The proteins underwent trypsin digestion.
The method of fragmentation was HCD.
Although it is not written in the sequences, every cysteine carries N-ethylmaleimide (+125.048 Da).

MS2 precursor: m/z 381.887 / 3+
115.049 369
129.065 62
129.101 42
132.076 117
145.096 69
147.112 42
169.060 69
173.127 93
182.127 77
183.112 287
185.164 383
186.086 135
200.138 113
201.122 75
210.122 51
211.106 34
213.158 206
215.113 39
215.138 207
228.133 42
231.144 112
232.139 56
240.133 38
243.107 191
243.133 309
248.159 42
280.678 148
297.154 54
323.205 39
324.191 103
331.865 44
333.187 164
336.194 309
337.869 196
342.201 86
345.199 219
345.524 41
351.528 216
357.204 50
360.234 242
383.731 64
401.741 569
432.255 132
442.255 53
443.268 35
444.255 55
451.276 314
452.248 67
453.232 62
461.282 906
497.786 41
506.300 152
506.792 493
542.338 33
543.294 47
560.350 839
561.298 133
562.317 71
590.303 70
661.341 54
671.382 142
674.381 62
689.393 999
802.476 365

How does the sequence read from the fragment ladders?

From precursor m/z 381.887 and charge 3+, the neutral mass comes to 1142.639 Da.

y ions read from the C-terminal end; the starting point is water plus a proton (19.018):
y1 147.112: +128.094 = K
y3 360.234: +213.122 = a gap, perhaps G + R, or N + V
y4 461.282: +101.048 = T
y5 560.350: +99.068 = V
y6 689.393: +129.043 = E
y7 802.476: +113.083 = L/I
Final y -> MH+: 341.17 = a gap, not read here

b series, reading in from the N-terminus, initial value a proton (1.007):
b ion 115.049: +114.042 = a mass that would fit N, or G + G
b ion 243.107: +128.058 = Q

b 243.107 plus y 802.476 differs from the neutral mass plus two protons by 99.07 = V

These steps get as far as [114.042 Da]QVLEVT[213.122 Da]K, leaving the gaps open. L = Leu or Ile.

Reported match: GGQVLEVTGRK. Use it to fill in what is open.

GG accounts for the 114.042 gap (calc. 114.043).
GR accounts for the 213.122 gap (calc. 213.123).
The peptide's calculated mass is 1142.641 Da.

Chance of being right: 0.99
Marked peaks: y1 at 147.112, y3 at 360.234, y4 at 461.282, y4^2 at 231.144, y5 at 560.350, y5^2 at 280.678, y6 at 689.393, y6^2 at 345.199, y7 at 802.476, y7^2 at 401.741, y8^2 at 451.276, b2 at 115.049, b3 at 243.107, y1-18 at 129.101, y4-18 at 443.268, y4-17 at 444.255, y5-18 at 542.338, y6-18 at 671.382, y6-18^2 at 336.194, y9-18^2 at 506.300, y9-17^2 at 506.792, a3 at 215.113, VT-28 internal at 173.127, VT-18 internal at 183.112, VL-28 internal at 185.164, GQ internal at 186.086, QV-28 internal at 200.138, VT internal at 201.122, VL internal at 213.158, LE-28 internal at 215.138, QV internal at 228.133, LE internal at 243.133, VLE-18 internal at 324.191, VLE internal at 342.201